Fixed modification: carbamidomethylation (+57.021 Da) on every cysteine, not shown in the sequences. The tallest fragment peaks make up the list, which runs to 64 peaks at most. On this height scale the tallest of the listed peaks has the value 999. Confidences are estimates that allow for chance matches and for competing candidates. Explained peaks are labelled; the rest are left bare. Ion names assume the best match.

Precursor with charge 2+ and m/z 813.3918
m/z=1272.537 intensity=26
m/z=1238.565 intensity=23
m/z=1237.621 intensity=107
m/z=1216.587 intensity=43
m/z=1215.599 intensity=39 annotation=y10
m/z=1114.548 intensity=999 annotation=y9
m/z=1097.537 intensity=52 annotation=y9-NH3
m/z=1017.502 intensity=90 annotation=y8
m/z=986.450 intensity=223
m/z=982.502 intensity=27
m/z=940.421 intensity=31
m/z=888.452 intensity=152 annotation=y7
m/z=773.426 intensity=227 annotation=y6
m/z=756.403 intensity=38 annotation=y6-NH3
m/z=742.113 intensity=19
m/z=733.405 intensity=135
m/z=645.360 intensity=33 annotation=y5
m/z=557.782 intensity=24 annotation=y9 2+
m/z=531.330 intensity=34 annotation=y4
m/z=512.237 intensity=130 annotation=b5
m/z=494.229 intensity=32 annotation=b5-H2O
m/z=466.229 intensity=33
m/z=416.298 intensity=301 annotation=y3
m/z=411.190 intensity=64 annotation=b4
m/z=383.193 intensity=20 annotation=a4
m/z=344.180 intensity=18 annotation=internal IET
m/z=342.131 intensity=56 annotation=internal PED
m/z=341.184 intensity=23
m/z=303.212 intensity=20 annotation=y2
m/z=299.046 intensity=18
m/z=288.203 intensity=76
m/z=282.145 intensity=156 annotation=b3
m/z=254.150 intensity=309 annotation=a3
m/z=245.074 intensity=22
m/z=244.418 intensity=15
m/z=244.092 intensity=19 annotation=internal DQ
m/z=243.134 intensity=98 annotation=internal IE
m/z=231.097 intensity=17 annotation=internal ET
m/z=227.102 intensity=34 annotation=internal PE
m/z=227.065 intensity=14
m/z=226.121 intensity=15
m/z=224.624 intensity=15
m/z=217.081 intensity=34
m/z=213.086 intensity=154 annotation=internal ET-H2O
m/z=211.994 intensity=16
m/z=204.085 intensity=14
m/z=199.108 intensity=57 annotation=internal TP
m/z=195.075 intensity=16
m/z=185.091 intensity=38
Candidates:
1) (pyro)-QGIETPEDQNDLRK (99%)
Formula: C67H108N20O27 | Precursor mass error: -0.1 ppm | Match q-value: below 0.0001 | Precursor neutral mass: 1624.769 Da | Order taken from the database: Q1-I3, R13-K14

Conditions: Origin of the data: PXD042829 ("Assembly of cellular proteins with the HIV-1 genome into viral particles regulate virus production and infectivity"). Organism(s): Homo sapiens. Sample details: strain: SupT1; material: whole-cell lysate; dataset: whole-cell proteome. The proteins underwent trypsin digestion. MS used: Q Exactive. The peak lists were processed by MaxQuant, which moves fragments of known charge to their 1+ m/z.